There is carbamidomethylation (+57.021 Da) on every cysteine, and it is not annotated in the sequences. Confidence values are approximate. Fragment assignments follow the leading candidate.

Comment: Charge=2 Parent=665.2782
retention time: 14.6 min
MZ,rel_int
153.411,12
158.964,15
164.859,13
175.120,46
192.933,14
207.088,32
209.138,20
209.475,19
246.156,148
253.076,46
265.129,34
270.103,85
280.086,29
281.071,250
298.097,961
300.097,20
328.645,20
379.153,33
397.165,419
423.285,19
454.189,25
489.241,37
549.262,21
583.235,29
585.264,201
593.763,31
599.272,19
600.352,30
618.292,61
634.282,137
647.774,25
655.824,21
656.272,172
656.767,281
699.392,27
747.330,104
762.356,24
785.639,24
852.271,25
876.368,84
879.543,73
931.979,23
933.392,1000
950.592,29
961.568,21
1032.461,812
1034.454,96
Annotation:
175.12 → y1
246.16 → y2
489.24 → y4
618.29 → y5
747.33 → y6
876.37 → y7
933.39 → y8
1032.46 → y9
585.26 → y10++
298.10 → b2
397.17 → b3
454.19 → b4
583.24 → b5
280.09 → b2-H2O
379.15 → b3-H2O
270.10 → a2
656.27 → parent-H2O++
656.77 → parent-NH3++
Candidates:
* CHVGEEENEAR (0.99)
Mods: only the fixed ones; Bonds covered: 9 of 10; Precursor neutral mass: 1328.542 Da; Order taken from the database: N8-E9

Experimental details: The sample under study is from Homo sapiens. A COFRADIC protocol is applied to enrich ubiquitinated peptides from a native human Jurkat cell lysate and map endogenous ubiquitination sites without tagged ubiquitin or remnant antibodies. A single lysate was processed and its COFRADIC fractions were analysed separately by LC-MS/MS. Recorded for this sample: run type: fraction series; strain: Jurkat; material: cell lysate; extract: ubiquitinated peptides (COFRADIC enrichment); method: Q Exactive. Fragmentation type: HCD.